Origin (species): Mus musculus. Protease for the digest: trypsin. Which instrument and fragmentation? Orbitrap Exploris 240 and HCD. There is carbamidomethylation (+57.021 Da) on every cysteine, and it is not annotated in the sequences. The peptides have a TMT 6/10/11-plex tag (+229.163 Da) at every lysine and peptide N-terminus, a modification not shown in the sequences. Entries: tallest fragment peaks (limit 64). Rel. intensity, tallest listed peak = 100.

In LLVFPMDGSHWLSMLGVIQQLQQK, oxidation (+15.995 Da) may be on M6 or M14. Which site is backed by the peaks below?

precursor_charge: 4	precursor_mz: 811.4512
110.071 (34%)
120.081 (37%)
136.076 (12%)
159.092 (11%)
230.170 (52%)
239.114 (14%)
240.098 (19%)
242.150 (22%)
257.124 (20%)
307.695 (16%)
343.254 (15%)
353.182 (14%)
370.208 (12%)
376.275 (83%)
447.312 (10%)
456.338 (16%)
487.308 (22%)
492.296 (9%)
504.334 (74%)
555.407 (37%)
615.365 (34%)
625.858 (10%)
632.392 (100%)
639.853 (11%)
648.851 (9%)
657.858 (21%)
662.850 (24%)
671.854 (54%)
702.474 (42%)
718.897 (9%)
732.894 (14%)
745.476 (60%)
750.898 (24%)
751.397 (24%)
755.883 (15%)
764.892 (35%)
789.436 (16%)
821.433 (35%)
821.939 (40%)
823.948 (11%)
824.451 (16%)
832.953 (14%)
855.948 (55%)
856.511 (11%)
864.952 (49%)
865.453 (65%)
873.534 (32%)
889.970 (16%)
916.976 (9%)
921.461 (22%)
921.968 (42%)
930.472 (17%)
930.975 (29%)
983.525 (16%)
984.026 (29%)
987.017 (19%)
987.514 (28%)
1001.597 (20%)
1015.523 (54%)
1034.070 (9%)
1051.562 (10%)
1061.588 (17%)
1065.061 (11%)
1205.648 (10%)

The site of modification is M6; the peptide is LLVFPM[+15.9949]DGSHWLSMLGVIQQLQQK. M6 fits b10(2+) at 671.854, b11(2+) at 764.892 and b13(2+) at 864.952; the alternative, M14, fails to.

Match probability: 99%
Assigned peaks: H immonium 110.071, F immonium 120.081, W immonium 159.092, cleaved tag 230.170, internal IQ 242.150, internal QQ 257.124, b1 343.254, internal IQQ 370.208, y1 376.275, b2 456.338, y2-NH3 487.308, y2 504.334, b3 555.407, y3-NH3 615.365, y3 632.392, b10-H2O(2+) 662.850, b10(2+) 671.854, b4 702.474, y4 745.476, b11-H2O(2+) 755.883, b11(2+) 764.892, b12(2+) 821.433, b12(2+)+i 821.939, b13-H2O(2+) 855.948, y5-NH3 856.511, b13(2+) 864.952, b13(2+)+i 865.453, y5 873.534, b14-H2O(2+) 921.461, b14-H2O(2+)+i 921.968, b14(2+) 930.472, b14(2+)+i 930.975, b15(2+) 987.017, b15(2+)+i 987.514, y6 1001.597, b16(2+) 1015.523, b7 1061.588, b17(2+) 1065.061, b9 1205.648